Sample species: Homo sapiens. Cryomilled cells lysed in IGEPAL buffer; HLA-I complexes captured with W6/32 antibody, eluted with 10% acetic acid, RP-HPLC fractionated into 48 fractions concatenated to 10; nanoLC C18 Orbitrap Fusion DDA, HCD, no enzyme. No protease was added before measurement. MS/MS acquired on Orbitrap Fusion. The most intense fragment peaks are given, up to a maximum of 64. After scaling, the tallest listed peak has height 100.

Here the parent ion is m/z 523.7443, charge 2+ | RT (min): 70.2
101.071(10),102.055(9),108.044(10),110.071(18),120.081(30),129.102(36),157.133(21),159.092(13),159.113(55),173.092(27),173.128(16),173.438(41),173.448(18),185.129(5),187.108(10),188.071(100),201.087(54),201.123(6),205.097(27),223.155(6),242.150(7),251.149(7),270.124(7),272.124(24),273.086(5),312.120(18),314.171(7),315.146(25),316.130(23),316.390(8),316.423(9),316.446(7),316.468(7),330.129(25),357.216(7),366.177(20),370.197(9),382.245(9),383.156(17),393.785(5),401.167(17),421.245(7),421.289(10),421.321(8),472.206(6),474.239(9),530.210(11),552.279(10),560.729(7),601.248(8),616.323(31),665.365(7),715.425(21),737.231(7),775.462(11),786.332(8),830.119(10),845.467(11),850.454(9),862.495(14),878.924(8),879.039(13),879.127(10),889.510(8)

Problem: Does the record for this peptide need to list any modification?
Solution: No modification to report.

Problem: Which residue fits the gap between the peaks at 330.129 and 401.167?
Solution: The spacing of 71.038 matches alanine (A), whose residue mass is 71.037.

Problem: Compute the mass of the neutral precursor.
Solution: It is 1045.474 Da, since (m/z − 1.00728) × 2 gives that value.

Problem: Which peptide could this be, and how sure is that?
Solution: AEEAEALQW
How sure: confident, 99%
Next best: n/a

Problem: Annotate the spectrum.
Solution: 201.087 (b2); 205.097 (y1); 173.092 (a2); 315.146 (y2-H2O); 330.129 (b3); 272.124 (AEA internal); 316.130 (y2-NH3); 312.120 (b3-H2O); 401.167 (b4); 383.156 (b4-H2O); 159.092 (imm W); 530.210 (b5); 101.071 (imm Q); 102.055 (imm E); 601.248 (b6); 314.171 (EAL internal)